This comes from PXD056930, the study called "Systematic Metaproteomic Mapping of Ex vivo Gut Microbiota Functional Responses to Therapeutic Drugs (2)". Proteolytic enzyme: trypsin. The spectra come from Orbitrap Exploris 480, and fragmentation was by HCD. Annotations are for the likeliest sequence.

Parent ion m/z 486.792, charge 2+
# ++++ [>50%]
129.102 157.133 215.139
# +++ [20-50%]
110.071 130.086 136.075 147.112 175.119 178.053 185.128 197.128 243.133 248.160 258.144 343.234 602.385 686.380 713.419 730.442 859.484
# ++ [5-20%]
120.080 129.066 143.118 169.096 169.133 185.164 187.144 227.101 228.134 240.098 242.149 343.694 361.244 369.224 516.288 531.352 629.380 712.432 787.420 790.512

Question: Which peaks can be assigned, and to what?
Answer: 147.112 y_1 | 248.160 y_2 | 361.244 y_3 | 531.352 y_5 | 602.385 y_6 | 730.442 y_7 | 859.484 y_8 | 243.133 b_2 | 129.102 y_1-H2O | 130.086 y_1-NH3 | 343.234 y_3-H2O | 712.432 y_7-H2O | 713.419 y_7-NH3 | 215.139 a_2 | 129.066 int. AG | 242.149 int. AGL

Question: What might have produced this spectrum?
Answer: IEQAGLLTK 0.99

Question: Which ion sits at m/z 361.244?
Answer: Ion y_3 is the peak at m/z 361.244: the last 3 residues (LTK), charge 1+.

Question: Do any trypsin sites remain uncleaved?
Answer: Missed sites: 0.